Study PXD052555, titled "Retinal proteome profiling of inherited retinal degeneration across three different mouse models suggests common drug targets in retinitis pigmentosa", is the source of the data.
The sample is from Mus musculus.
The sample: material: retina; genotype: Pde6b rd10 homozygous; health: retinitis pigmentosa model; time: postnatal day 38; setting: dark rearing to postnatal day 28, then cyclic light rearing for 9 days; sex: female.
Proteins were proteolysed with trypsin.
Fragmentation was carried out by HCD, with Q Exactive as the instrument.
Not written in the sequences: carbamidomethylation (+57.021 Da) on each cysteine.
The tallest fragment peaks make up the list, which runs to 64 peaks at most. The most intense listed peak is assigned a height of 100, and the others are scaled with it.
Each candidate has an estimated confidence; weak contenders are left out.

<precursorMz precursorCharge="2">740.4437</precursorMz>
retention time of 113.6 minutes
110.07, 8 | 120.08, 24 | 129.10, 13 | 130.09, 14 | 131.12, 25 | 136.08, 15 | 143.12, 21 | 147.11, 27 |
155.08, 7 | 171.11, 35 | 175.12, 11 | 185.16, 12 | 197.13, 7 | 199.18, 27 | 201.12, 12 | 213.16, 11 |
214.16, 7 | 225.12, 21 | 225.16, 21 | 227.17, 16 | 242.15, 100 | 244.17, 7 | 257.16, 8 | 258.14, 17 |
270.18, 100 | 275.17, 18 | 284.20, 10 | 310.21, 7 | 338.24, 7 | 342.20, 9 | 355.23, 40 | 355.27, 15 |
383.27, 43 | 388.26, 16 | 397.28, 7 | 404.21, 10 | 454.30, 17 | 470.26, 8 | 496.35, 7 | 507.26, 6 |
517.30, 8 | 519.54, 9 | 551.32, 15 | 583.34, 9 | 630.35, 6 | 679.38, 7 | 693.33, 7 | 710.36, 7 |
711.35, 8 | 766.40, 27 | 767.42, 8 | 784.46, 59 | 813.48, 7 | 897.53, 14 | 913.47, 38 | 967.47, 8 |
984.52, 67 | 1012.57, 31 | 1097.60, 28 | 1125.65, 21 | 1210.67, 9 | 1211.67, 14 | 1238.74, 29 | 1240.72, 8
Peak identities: 129.10: y(1)-H2O; 130.09: y(1)-NH3; 147.11: y(1); 201.12: y(2)-NH3; 214.16: a(2); 225.12: b(2)-NH3; 242.15: b(2); 257.16: y(3)-H2O; 258.14: y(3)-NH3; 275.17: y(3); 284.20: int. GII; 342.20: int. LLD; 355.23: b(3); 404.21: y(4); 517.30: y(5); 583.34: b(5); 784.46: y(8); 897.53: y(9); 1012.57: y(10); 1125.65: y(11); 1238.74: y(12)
What it could be:
  IQLLDLPGIIEGAK (99%)
Mods: none
Formula: C68H118N16O20
Calculated monoisotopic mass: 1478.8708 Da
Intensity explained: 39%
Bond coverage: 9 of 13
Source protein: Developmentally-regulated GTP-binding protein 1 (Drg1, P32233)
Order not shown by the fragments: I1-Q2, P7-I9, G12-A13